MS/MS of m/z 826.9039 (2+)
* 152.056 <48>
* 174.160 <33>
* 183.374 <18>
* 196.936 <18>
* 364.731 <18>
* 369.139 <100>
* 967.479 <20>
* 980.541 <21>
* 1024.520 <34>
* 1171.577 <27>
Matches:
* [Gln->pyro-Glu]-QDAALFGPENQNLPR (0.90)
Elemental formula: C72H109N21O24
Bonds covered: 4 of 14
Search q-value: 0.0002
Observed mass: 1651.793 Da
Stretches of unproven order: Q1-A4, P8-R15
What each peak is: 967.479 y8 | 1024.520 y9 | 1171.577 y10 | 369.139 b4

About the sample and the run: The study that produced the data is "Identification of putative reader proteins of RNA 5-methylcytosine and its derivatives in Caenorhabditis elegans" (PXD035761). The sample comes from Caenorhabditis elegans. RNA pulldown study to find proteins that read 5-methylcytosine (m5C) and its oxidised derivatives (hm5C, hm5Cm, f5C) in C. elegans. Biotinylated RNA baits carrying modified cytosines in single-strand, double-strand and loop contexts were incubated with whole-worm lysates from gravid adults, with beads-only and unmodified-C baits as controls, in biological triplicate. Digestion enzyme: trypsin. The instrument in this experiment was Q Exactive. The peak lists were processed by MaxQuant, which moves fragments of known charge to their 1+ m/z.